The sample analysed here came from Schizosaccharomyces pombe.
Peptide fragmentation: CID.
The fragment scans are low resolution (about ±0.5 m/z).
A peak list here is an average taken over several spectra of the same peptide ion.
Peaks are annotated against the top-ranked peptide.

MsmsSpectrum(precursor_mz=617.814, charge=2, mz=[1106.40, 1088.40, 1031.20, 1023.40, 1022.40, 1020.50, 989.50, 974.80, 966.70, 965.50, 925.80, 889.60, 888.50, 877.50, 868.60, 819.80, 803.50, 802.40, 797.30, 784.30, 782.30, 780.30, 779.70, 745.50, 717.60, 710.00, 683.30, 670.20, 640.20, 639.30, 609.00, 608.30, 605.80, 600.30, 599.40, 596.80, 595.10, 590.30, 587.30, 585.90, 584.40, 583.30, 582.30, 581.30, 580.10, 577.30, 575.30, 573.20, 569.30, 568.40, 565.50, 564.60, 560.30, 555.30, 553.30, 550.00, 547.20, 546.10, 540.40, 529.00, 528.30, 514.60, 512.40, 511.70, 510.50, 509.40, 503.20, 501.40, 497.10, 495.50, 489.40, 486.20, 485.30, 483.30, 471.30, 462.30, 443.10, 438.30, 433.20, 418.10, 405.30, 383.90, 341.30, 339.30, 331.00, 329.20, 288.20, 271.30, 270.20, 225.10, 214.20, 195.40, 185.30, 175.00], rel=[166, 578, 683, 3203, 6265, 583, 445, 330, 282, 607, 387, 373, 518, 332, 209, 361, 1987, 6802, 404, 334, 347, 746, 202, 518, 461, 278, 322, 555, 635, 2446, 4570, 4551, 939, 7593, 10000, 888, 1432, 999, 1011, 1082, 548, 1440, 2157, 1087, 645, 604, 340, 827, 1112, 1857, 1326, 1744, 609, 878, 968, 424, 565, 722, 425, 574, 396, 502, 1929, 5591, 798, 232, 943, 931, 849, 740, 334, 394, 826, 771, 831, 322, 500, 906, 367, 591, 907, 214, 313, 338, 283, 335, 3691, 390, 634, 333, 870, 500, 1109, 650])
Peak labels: 341.30 -> y3 +HGK | 438.30 -> y4 +P | 639.30 -> y6 +SN | 802.40 -> y7 +Y | 965.50 -> y8 +Y | 1022.40 -> y9 +G | 511.70 -> y9++ | 568.40 -> y10++ +I | 270.20 -> b3 +VIG | 433.20 -> b4 +Y | 683.30 -> b6 +YS | 797.30 -> b7 +N | 1088.40 -> b10 +PHG | 784.30 -> y7-H2O | 780.30 -> b7-NH3 | 877.50 -> b8-NH3 | 185.30 -> a2 | 405.30 -> a4 | 609.00 -> parent-H2O++ | 640.20 -> y6 isotope | 803.50 -> y7 isotope | 1023.40 -> y9 isotope
Possible peptides:
* VIGYYSNPHGK, probability 99%
Modified residues: none
Elemental formula: C57H83N15O16
Share of listed intensity explained: 36%
Backbone bonds with an ion: 9 of 10
Protein: N-terminal acetyltransferase B complex catalytic subunit naa20 (naa20, O74457)
Location: 134-144
Organism: Schizosaccharomyces pombe
Residues whose order the peaks leave open: H9-G10